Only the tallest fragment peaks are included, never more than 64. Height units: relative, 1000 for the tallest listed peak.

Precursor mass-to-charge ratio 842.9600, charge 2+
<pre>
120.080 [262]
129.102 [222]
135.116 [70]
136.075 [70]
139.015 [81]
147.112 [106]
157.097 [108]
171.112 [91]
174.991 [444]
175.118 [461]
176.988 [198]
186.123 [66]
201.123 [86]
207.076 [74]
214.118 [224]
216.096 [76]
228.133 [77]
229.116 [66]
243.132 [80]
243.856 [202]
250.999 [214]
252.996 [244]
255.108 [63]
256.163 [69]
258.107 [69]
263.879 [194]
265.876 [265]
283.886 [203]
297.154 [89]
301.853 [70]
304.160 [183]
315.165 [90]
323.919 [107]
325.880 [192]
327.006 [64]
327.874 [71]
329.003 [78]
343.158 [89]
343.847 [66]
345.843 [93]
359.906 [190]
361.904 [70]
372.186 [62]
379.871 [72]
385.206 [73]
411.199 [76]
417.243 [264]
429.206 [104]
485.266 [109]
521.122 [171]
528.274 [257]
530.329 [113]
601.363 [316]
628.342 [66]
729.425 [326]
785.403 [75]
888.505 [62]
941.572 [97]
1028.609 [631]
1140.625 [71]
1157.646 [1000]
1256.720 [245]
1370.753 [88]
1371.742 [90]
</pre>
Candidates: {"(+43.01)-LGTNVESVLQAIIER": 0.99}
PTMs: carbamylation on the N-terminus
Calculated mass: 1683.9155 Da
Precursor error: -6.0 ppm
Intensity explained: 54%
Cleavages seen: 13 of 14
From protein: Translation factor GUF1, mitochondrial (GUF1, Q8N442)
Residues: 228-242
Taxon: Homo sapiens
Neutral mass: 1683.905 Da
Residues whose order the peaks leave open: V8-L9
Assignments:
<pre>
120.080 [262] ?
129.102 [222] a1+
135.116 [70] ?
136.075 [70] ?
139.015 [81] ?
147.112 [106] ?
157.097 [108] b1+
171.112 [91] ?
174.991 [444] ?
175.118 [461] y1+
176.988 [198] ?
186.123 [66] a2+
201.123 [86] internal VE-CO
207.076 [74] ?
214.118 [224] b2+
216.096 [76] internal TN
228.133 [77] ?
229.116 [66] internal VE
243.132 [80] internal IE
243.856 [202] ?
250.999 [214] ?
252.996 [244] ?
255.108 [63] ?
256.163 [69] ?
258.107 [69] ?
263.879 [194] ?
265.876 [265] ?
283.886 [203] ?
297.154 [89] b3-H2O+
301.853 [70] ?
304.160 [183] y2+
315.165 [90] b3+
323.919 [107] ?
325.880 [192] ?
327.006 [64] ?
327.874 [71] ?
329.003 [78] ?
343.158 [89] internal NVE
343.847 [66] ?
345.843 [93] ?
359.906 [190] ?
361.904 [70] ?
372.186 [62] internal GTNV
379.871 [72] ?
385.206 [73] ?
411.199 [76] b4-H2O+
417.243 [264] y3+
429.206 [104] b4+
485.266 [109] ?
521.122 [171] ?
528.274 [257] b5+
530.329 [113] y4+
601.363 [316] y5+
628.342 [66] ?
729.425 [326] y6+
785.403 [75] ?
888.505 [62] ?
941.572 [97] y8+
1028.609 [631] y9+
1140.625 [71] y10-NH3+
1157.646 [1000] y10+
1256.720 [245] y11+
1370.753 [88] y12+
1371.742 [90] ?
</pre>

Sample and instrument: Sample species: Homo sapiens. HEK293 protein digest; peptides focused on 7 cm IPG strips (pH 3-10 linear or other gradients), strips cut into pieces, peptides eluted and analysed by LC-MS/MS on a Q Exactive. The sample: run type: fraction series; strain: HEK293; material: cells; dose: 1 mg peptide; fraction: 01. Enzyme: trypsin. Fragmentation by HCD.